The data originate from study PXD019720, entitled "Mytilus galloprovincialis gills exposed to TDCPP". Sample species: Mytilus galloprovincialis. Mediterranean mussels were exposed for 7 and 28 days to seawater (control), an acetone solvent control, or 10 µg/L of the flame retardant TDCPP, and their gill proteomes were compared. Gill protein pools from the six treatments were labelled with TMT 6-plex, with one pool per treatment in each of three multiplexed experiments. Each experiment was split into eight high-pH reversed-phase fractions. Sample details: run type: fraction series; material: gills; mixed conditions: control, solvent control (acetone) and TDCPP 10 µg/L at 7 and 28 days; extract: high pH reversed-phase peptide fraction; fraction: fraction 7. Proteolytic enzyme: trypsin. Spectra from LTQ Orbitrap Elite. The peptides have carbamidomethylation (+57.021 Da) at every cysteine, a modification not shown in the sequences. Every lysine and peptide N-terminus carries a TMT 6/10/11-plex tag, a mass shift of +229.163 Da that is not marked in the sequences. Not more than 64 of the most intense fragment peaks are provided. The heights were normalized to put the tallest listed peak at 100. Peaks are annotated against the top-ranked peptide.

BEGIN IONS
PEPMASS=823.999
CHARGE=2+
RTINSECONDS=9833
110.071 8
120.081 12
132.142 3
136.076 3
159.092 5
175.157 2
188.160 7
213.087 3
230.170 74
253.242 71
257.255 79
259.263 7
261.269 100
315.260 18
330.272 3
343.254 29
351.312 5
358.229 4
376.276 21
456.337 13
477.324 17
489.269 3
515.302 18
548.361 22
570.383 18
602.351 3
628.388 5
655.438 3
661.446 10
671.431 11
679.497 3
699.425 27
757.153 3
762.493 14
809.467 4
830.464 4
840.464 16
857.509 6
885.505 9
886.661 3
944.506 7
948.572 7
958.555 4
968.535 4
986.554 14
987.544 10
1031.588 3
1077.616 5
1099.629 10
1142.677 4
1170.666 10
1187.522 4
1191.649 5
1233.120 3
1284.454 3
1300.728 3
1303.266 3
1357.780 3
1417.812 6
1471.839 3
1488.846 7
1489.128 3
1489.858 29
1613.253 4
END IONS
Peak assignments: 376.276 y1; 477.324 y2; 548.361 y3; 661.446 y4; 762.493 y5; 948.572 y6; 1077.616 y7; 1191.649 y8; 343.254 b1; 456.337 b2; 570.383 b3; 699.425 b4; 885.505 b5; 986.554 b6; 1099.629 b7; 1170.666 b8; 968.535 b6-H2O; 315.260 a1; 671.431 a4; 857.509 a5; 958.555 a6; 1142.677 a8; 159.092 immonium W; 230.170 whole tag
Call: LLNEWTIATK
Estimated probability: 0.99
Next best: none in contention
Modifications: only the fixed ones
Formula: C71[13C]8H129N15[15N]2O20
Bond coverage: 9 of 9
Protein match: RNA-binding protein 25 (MGAL_10B064059, A0A8B6GAV0)
Neutral mass: 1645.983 Da
Order taken from the database: none